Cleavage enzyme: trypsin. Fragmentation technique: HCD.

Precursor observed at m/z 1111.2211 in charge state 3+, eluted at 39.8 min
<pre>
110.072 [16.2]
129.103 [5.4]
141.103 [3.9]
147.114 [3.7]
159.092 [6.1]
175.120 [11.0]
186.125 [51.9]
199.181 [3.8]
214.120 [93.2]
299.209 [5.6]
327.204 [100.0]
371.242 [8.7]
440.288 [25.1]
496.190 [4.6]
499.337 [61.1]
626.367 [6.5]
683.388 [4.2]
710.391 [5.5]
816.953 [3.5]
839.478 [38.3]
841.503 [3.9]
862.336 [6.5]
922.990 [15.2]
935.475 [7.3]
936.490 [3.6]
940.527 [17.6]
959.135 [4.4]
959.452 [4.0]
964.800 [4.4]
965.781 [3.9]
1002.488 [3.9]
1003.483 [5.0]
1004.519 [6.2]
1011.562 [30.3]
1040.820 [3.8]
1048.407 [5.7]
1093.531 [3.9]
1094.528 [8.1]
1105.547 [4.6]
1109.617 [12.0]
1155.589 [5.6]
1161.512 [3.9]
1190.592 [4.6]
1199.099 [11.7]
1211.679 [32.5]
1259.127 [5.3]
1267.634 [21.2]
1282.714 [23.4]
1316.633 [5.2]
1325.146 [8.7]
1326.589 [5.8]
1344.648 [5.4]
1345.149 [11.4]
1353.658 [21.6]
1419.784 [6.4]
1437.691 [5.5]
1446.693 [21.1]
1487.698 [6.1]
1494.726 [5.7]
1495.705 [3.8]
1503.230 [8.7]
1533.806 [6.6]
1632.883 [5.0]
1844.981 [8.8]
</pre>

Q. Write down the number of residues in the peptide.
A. Peptide length = 31 residues.

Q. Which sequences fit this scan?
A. NVIIWGN[Deamidated]HSSSQYPDVNHATVATPAGDKPVR (high, 99%)

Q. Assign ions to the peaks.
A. 175.120 is y1, 371.242 is y3, 186.125 is y3++, 499.337 is y4, 839.478 is y8, 940.527 is y9, 1011.562 is y10, 1211.679 is y12, 1282.714 is y13, 1419.784 is y14, 710.391 is y14++, 1632.883 is y16, 816.953 is y16++, 1844.981 is y18, 922.990 is y18++, 1004.519 is y19++, 1155.589 is y22++, 1199.099 is y23++, 1267.634 is y24++, 1325.146 is y25++, 1353.658 is y26++, 1446.693 is y27++, 1503.230 is y28++, 1002.488 is y28+++, 214.120 is b2, 327.204 is b3, 440.288 is b4, 626.367 is b5, 683.388 is b6, 935.475 is b8, 1487.698 is b13, 1190.592 is y23-NH3++, 1316.633 is y25-NH3++, 1344.648 is y26-H2O++, 1345.149 is y26-NH3++, 1437.691 is y27-H2O++, 1494.726 is y28-NH3++, 299.209 is a3, 1105.547 is prec-NH3+++, 110.072 is imm(H), 159.092 is imm(W)